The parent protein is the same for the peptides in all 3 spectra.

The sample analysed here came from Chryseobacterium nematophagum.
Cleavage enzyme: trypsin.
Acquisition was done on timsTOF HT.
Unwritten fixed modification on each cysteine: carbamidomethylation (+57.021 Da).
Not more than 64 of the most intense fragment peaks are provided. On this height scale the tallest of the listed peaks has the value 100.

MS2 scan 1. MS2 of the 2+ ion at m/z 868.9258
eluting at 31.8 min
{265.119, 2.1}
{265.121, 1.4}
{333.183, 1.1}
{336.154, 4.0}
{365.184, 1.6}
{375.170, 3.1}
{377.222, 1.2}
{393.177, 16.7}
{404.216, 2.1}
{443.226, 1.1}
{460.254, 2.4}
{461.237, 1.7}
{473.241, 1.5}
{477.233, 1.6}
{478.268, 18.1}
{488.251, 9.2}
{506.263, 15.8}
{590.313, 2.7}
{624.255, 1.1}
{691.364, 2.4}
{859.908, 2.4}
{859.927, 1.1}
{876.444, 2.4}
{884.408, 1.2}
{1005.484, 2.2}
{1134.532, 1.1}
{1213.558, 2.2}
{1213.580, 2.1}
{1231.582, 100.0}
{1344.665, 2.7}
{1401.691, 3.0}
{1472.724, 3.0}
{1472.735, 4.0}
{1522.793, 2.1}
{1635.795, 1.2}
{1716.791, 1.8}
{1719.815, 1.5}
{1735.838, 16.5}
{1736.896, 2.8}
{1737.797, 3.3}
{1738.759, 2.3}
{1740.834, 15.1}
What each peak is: y4 (477.233), y5 (590.313), y6 (691.364), y8 (876.444), y9 (1005.484), y10 (1134.532), y11 (1231.582), y12 (1344.665), y13 (1401.691), y14 (1472.724), y15 (1635.795), b2 (265.119), b3 (336.154), b4 (393.177), b5 (506.263), y11-H2O (1213.580), b4-H2O (375.170), b5-H2O (488.251), a4 (365.184), a5 (478.268), precursor-H2O++ (859.908)
Match: TYAGIPEENATLENSK
Estimated confidence: 0.99

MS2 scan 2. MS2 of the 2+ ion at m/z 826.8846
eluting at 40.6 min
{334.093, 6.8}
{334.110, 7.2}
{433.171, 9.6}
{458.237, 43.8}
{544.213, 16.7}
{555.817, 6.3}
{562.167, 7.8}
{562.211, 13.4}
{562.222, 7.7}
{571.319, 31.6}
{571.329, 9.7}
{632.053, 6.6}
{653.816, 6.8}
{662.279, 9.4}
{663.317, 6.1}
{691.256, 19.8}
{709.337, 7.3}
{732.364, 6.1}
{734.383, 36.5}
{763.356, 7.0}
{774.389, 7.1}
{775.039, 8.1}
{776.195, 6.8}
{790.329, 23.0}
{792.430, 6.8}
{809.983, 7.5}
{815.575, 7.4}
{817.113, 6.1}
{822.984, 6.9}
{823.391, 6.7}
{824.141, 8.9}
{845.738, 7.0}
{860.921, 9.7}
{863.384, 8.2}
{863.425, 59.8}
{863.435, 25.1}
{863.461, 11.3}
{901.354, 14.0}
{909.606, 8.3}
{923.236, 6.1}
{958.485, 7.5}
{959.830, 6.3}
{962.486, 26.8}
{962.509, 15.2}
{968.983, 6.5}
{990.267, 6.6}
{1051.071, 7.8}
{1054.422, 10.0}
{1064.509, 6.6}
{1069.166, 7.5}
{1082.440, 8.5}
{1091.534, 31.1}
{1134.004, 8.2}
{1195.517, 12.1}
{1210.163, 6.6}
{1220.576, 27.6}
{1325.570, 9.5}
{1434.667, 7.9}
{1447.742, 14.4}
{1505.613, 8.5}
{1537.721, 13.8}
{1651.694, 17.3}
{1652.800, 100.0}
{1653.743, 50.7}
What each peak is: y4 (458.237), y5 (571.319), y6 (734.383), y7 (863.425), y8 (962.486), y9 (1091.534), y10 (1220.576), y12 (1434.667), b3 (334.110), b4 (433.171), b5 (562.222), b6 (691.256), b7 (790.329), b9 (1082.440), b10 (1195.517), y12-NH3++ (709.337), b5-H2O (544.213), b8-H2O (901.354)
Match: SMDVEEVEYLPEGR
Estimated confidence: 0.99

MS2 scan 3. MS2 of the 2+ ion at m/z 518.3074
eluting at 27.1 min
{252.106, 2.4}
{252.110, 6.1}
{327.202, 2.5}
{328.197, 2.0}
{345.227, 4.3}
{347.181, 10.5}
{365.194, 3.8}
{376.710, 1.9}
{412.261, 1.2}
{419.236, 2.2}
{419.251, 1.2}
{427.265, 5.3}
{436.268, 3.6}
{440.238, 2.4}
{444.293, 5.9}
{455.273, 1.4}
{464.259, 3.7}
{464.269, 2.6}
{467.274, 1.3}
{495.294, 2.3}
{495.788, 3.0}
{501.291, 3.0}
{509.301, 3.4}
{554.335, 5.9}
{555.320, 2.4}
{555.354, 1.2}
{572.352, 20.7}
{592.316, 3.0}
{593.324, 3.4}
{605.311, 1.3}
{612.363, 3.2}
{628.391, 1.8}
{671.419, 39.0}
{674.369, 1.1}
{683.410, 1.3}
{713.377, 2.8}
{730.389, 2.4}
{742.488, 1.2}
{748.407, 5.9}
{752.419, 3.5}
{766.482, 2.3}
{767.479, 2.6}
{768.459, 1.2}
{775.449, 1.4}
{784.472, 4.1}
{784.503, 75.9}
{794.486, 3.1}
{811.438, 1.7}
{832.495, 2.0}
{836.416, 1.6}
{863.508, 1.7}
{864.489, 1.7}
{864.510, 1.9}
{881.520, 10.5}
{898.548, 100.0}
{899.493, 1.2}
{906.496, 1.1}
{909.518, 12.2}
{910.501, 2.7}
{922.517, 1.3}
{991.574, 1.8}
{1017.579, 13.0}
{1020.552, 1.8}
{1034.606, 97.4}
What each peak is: y3 (345.227), y4 (444.293), y5 (572.352), y6 (671.419), y7 (784.503), y8 (898.548), b2 (252.110), b3 (365.194), b4 (464.259), b5 (592.316), b7 (748.407), y3-NH3 (328.197), y4-NH3 (427.265), y5-NH3 (555.320), y7-NH3 (767.479), y8-NH3 (881.520), b3-H2O (347.181), b6-NH3 (674.369), a4 (436.268), precursor-H2O++ (509.301), internal NLV (327.202)
Match: HNLVQVGIR
Estimated confidence: 0.99

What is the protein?
Agmatinase (speB, A0A3M7LBE3).

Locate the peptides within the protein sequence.
TYAGIPEENATLENSK (3-18), HNLVQVGIR (156-164), SMDVEEVEYLPEGR (165-178).

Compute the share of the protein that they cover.
Coverage by residue: 39 of 284 (14%).